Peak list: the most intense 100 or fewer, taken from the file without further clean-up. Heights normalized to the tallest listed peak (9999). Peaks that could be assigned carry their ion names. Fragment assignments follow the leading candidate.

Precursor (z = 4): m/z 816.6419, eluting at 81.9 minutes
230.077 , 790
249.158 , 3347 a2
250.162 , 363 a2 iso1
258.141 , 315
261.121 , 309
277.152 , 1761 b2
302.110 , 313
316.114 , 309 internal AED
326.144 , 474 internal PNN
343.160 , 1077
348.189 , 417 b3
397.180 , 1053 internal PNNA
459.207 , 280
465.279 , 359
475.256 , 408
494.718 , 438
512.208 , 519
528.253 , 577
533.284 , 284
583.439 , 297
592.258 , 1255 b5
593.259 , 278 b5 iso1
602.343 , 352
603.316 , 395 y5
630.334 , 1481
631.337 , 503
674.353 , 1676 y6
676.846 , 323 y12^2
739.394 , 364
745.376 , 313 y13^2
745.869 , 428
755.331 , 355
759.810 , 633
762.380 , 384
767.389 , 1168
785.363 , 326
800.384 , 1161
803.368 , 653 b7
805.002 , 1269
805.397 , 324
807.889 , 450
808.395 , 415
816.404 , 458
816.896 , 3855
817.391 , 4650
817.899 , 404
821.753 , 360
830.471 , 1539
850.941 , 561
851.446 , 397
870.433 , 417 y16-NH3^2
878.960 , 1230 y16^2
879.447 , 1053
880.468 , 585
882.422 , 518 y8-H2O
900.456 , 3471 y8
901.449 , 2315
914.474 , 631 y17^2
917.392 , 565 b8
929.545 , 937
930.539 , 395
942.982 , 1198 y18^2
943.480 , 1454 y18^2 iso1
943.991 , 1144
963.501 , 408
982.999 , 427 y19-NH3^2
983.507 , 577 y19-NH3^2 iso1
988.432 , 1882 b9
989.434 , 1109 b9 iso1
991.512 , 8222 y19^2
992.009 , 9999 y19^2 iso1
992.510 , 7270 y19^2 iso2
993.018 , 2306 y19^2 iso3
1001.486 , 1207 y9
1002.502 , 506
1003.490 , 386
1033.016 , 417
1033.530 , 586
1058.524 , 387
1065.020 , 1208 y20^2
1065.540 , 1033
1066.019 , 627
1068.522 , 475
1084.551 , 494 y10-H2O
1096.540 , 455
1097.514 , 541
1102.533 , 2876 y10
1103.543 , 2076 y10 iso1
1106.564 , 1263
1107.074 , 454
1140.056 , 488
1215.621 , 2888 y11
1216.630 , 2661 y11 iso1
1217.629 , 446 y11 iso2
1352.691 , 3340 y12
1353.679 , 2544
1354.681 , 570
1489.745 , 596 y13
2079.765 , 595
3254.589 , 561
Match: IYAEDPNNAFM[Oxidation]PGAGPLHHLTTPEASQNVR [99%]
Molecular formula: C142H215N41O46S | Calculated mass: 3262.5466 Da | Mass error: -2.5 ppm | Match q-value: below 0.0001 | Observed mass: 3262.538 Da | Residues whose order the peaks leave open: I1-Y2, E4-D5, P6-N7, G15-L17, P23-E24, S26-R30

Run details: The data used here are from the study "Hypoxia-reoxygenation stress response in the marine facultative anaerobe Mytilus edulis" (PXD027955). The sample under study is from Mytilus edulis. The sample: material: digestive gland mitochondria; extract: phosphoprotein enrichment; treatment: normoxic control. Protease: trypsin. Source instrument: Q Exactive.